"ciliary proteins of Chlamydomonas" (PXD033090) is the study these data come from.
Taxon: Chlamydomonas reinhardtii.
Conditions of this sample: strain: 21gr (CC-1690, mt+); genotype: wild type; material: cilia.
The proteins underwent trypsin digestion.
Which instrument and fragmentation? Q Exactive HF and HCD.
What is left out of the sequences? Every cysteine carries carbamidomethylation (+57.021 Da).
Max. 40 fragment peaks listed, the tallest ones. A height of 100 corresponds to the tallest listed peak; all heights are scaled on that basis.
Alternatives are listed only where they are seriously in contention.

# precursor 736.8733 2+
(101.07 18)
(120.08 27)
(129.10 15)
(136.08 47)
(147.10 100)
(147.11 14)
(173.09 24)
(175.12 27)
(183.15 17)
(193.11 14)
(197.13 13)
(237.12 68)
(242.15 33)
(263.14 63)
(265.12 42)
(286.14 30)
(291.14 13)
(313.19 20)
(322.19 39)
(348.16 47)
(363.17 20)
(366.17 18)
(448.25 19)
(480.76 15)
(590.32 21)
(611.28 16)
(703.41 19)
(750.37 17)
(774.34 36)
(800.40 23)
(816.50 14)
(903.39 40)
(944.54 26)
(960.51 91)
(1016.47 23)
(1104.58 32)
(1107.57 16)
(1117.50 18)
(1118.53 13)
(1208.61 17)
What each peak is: y1 = 175.12; y7 = 750.37; y9 = 960.51; y9 2+ = 480.76; y10 = 1107.57; y11 = 1208.61; b2 = 265.12; b3 = 366.17; b3-H2O = 348.16; a2 = 237.12; immonium F = 120.08; immonium Y = 136.08
Interpretation: TYTFPLTNTSTAR
Chance of being right: 0.90
Could also be: n/a
Modified residues: none
Calculated mass: 1471.7307 Da
Precursor error: +0.9 ppm
Matched intensity: 37%
Bonds covered: 5 of 12
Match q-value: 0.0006
Source protein: Uncharacterized protein (CHLRE_01g025400v5, A0A2K3E6E5)
Protein positions: 3642-3654
Organism: Chlamydomonas reinhardtii
Residues the ladder does not order: T1-Y2, P5-L6, T7-A12